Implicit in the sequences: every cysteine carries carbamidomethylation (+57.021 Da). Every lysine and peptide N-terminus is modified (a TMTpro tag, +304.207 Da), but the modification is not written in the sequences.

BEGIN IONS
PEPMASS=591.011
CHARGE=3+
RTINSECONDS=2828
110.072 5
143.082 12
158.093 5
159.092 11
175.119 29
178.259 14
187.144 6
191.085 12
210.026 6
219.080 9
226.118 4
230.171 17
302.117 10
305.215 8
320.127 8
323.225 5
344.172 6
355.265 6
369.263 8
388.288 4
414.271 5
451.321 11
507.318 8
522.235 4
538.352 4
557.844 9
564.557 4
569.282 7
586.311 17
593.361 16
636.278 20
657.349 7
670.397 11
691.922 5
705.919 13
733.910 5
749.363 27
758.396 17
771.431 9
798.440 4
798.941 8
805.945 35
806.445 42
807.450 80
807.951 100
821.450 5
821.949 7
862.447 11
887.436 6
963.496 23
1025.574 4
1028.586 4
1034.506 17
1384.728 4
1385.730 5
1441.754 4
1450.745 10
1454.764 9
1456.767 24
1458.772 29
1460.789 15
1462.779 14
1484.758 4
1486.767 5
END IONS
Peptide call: KFETAPGAWR
Confidence in the match: 0.99
Formula: C70[13C]14H129N17[15N]4O20
Protein match: Ubiquitin-associated protein 2-like (Ubap2l, Q80X50)
Residues: 249-258
Measured neutral mass: 1770.011 Da
Peak identities:
175.119 y1
758.396 y7
1034.506 y9
586.311 y5
593.361 b5^2+
705.919 b8^2+
159.092 Imm-W
670.397 b7^2+
557.844 b4^2+
369.263 b1^2+
305.215 tag ion
507.318 b3^2+
657.349 y6
569.282 y5-17
887.436 y8
344.172 y2-17
158.093 y1-17
226.118 int. APG

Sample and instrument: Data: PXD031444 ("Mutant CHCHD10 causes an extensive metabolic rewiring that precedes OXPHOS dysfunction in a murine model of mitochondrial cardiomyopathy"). This one is from Mus musculus. Sample details: material: heart. For digestion, trypsin was used. Measured on Orbitrap Fusion Lumos (HCD).